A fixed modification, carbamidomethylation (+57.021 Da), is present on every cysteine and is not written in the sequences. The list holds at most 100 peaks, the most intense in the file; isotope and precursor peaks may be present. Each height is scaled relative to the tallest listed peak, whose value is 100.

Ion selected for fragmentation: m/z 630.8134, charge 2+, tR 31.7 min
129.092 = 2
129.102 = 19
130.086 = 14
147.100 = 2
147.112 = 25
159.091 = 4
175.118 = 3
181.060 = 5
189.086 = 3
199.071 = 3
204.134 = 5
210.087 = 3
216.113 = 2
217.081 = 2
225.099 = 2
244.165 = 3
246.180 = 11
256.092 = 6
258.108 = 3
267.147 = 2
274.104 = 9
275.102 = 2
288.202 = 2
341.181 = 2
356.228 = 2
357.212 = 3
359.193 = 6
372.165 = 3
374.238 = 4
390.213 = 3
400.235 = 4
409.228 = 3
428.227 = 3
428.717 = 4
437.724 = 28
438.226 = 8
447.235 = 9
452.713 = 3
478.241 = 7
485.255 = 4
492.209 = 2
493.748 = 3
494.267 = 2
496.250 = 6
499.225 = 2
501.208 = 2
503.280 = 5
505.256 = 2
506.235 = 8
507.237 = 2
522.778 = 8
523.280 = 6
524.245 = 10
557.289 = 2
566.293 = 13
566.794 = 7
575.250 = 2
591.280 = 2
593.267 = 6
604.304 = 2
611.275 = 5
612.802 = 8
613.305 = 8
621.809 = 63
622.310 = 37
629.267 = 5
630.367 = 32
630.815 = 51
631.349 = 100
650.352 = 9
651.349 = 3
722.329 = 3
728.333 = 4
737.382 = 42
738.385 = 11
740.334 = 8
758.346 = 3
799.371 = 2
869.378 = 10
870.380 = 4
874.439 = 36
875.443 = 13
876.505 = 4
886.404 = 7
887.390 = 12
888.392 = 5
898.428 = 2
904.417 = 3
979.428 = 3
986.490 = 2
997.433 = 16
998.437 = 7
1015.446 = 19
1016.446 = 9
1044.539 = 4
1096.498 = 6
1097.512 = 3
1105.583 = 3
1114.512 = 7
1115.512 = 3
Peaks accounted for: 129.102 -> y1-H2O, 130.086 -> y1-NH3, 147.112 -> y1, 189.086 -> a2, 199.071 -> b2-H2O, 217.081 -> b2, 225.099 -> int. HS, 246.180 -> y2, 256.092 -> b3-H2O, 258.108 -> int. EQ, 274.104 -> b3, 356.228 -> y3-H2O, 357.212 -> y3-NH3, 372.165 -> int. HSF, 374.238 -> y3, 428.717 -> y7-H2O^2, 437.724 -> y7^2, 438.226 -> y7^2 isotope, 485.255 -> y8-H2O^2, 492.209 -> int. SFEQ, 494.267 -> y8^2, 496.250 -> a5, 499.225 -> b9-H2O^2, 501.208 -> int. HSFE, 503.280 -> y4, 506.235 -> b5-H2O, 507.237 -> b5-H2O isotope, 522.778 -> y9^2, 523.280 -> y9^2 isotope, 524.245 -> b5, 557.289 -> y10-H2O^2, 566.293 -> y10^2, 566.794 -> y10^2 isotope, 593.267 -> b6-H2O, 611.275 -> b6, 621.809 -> prec-H2O^2, 622.310 -> prec-H2O^2 isotope, 630.815 -> prec^2, 650.352 -> y5, 651.349 -> y5 isotope, 737.382 -> y6, 738.385 -> y6 isotope, 740.334 -> b7-H2O, 758.346 -> b7, 869.378 -> b8-H2O, 870.380 -> b8-H2O isotope, 874.439 -> y7, 875.443 -> y7 isotope, 887.390 -> b8, 888.392 -> b8 isotope, 997.433 -> b9-H2O, 998.437 -> b9-H2O isotope, 1015.446 -> b9, 1016.446 -> b9 isotope, 1044.539 -> y9, 1096.498 -> b10-H2O, 1114.512 -> b10, 1115.512 -> b10 isotope
Sequences that fit:
  ESGLHSFEQVK	confident
Modifications: none; Elemental formula: C55H85N15O19; Monoisotopic mass: 1259.6146 Da; Precursor error: -1.9 ppm; Bond coverage: 10 of 10; Taxon: Homo sapiens; Order not shown by the fragments: none

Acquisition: The sample comes from Homo sapiens. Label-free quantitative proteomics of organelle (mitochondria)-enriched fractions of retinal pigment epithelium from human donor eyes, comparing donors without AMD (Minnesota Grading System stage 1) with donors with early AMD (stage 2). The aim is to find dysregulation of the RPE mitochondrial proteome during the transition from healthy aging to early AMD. The sample: material: retinal pigment epithelium, organelle-enriched fraction; clinical group: no AMD (Minnesota Grading System stage 1). Digest: trypsin. MS/MS acquired on Orbitrap Fusion Lumos.